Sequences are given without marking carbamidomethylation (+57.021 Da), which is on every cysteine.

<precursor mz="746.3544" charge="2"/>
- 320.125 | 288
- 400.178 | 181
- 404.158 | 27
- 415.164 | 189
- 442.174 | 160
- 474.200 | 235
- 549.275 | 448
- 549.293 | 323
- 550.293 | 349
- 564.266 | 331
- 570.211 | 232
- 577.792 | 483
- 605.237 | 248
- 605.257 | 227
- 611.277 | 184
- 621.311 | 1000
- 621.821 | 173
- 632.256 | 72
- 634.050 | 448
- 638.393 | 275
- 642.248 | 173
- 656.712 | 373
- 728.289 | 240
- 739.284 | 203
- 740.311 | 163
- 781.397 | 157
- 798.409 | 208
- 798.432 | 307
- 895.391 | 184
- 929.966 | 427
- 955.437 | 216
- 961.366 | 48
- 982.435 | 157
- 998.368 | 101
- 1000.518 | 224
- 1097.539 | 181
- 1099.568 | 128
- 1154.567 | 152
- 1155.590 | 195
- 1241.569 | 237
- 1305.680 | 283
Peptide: SYSGPMACAAHVLK, 0.90
Mods: only the fixed ones
Molecular formula: C64H102N18O19S2
Theoretical neutral mass: 1490.7010 Da
Precursor mass error: -4.5 ppm
Cleavages seen: 6 of 13
Observed mass: 1490.694 Da
Ion assignments:
  320.13 b3-H2O
  474.20 b5-H2O
  549.28 y10^2
  577.79 y11^2
  605.24 b6-H2O
  621.31 y12^2
  638.39 y6
  781.40 y7-NH3
  798.43 y7
  1000.52 y9
  1097.54 y10
  1154.57 y11

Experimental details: The sample was sourced from Chlamydomonas reinhardtii. The study asks how mitochondrial complex I, including the ferredoxin bridge and carbonic anhydrase domain, is assembled in Chlamydomonas reinhardtii, focusing on the assembly factor NDUFAF3. Mitochondria from a strain with C-terminally 3xFLAG-tagged NDUFAF3 were used for anti-FLAG immunoprecipitations, compared with wild-type mitochondria. Protein G immunoprecipitations with or without TYKY antibodies were also run, and interacting proteins were identified by mass spectrometry. Conditions of this sample: material: purified mitochondria; extract: immunoprecipitation eluate. The peptides come from proteins digested with trypsin. The spectra were recorded on Q Exactive.